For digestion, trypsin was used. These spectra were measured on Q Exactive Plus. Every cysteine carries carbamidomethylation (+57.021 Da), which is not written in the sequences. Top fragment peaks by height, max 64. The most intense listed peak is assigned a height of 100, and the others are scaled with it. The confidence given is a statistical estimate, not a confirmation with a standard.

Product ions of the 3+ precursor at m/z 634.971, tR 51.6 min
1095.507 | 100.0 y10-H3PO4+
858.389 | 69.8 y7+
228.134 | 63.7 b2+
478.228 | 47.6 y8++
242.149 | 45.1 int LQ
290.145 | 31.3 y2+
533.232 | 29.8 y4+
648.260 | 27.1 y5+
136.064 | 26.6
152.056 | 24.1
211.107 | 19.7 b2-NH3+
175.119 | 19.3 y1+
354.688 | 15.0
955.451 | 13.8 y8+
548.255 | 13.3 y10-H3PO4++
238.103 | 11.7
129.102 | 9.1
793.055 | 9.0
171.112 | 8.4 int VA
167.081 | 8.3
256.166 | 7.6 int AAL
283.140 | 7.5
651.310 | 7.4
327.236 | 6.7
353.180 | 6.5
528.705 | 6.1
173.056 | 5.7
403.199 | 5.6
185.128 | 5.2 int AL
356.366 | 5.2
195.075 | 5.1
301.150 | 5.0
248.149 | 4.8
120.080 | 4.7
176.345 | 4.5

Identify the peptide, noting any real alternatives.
{"VQVAALQAS(+79.97)PPLDQDDR": "99%"}

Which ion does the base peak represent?
It is y10-H3PO4+ at m/z 1095.507: the last 10 residues (ASPPLDQDDR), charge 1+ after loss of phosphoric acid.

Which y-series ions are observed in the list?
y1, y2, y4, y5, y7 and y8.

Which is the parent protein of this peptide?
Tight junction protein 2 (TJP2, Q9UDY2), residues 122 to 138.